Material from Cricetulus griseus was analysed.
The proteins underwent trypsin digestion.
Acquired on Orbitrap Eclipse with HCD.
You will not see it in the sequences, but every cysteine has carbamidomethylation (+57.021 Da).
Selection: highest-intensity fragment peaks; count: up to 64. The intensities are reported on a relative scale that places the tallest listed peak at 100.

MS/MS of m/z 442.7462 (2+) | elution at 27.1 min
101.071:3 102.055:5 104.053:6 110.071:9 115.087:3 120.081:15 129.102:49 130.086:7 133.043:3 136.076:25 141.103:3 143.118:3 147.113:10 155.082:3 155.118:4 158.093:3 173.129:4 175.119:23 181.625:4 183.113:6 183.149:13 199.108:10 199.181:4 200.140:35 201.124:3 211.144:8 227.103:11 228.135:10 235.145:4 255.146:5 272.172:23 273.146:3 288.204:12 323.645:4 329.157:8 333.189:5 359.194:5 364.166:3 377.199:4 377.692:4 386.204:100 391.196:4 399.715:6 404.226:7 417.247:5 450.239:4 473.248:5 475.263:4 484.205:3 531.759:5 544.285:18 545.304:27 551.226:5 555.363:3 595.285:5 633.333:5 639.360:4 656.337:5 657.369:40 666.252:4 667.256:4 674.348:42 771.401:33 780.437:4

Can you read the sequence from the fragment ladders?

Precursor (2+) at m/z 442.7462: neutral mass 883.478 Da.

Reading from the C-terminal end, the y series starts at water plus a proton (19.018):
y1 175.119: +156.101 = R
y2 288.204: +113.085 = L/I
y3 417.247: +129.043 = E
y4 545.304: +128.057 = Q
y5 674.348: +129.044 = E
y6 771.401: +97.053 = P
Delta mass, final y ion to intact peptide (MH+): 113.08 = L/I

We match the spectrum to LPEQEIR, calculated mass 883.476 Da. These steps cannot tell L from I.

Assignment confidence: 0.99
Fragment ions:
ion	m/z
imm Q	101.071
imm E	102.055
y1-NH3+	158.093
y1+	175.119
a2+	183.149
int. PE-CO	199.108
b2+	211.144
int. PE	227.103
y2+	288.204
y6-H2O++	377.199
y6-NH3++	377.692
y6++	386.204
y3+	417.247
b4-H2O+	450.239
int. PEQE	484.205
y4+	545.304
y5-H2O+	656.337
y5+	674.348
y6+	771.401